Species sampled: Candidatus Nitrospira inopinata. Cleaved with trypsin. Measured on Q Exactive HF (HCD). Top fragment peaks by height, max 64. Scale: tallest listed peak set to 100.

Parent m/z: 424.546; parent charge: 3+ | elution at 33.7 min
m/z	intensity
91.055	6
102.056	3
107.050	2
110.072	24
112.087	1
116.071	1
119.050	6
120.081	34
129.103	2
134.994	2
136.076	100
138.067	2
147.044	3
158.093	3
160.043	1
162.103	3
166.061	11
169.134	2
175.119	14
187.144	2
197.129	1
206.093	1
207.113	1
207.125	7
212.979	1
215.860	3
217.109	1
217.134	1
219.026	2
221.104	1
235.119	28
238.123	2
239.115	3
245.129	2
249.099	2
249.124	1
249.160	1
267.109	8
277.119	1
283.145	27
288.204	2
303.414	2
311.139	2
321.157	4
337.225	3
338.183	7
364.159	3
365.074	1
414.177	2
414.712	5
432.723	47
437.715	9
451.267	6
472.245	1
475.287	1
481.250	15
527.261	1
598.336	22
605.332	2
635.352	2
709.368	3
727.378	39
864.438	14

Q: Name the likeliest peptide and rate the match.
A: {"YFPHEFLYR": 0.99}

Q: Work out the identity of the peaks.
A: 102.056 is imm. E; 110.072 is imm. H; 112.087 is imm. R-NH3; 120.081 is imm. F; 136.076 is imm. Y; 158.093 is y1-NH3; 175.119 is y1; 207.125 is int(PH-CO); 217.134 is int(FP-CO); 235.119 is int(PH); 239.115 is int(HE-CO); 245.129 is int(FP); 249.099 is int(HE-H2O); 249.124 is int(EF-CO); 267.109 is int(HE); 277.119 is int(EF); 283.145 is a2; 311.139 is b2; 321.157 is y2-NH3; 338.183 is y2; 364.159 is int(PHE); 414.177 is int(HEF); 432.723 is y6^2+; 451.267 is y3; 472.245 is y7-H2O^2+; 481.250 is y7^2+; 527.261 is int(HEFL); 598.336 is y4; 709.368 is y5-H2O; 727.378 is y5; 864.438 is y6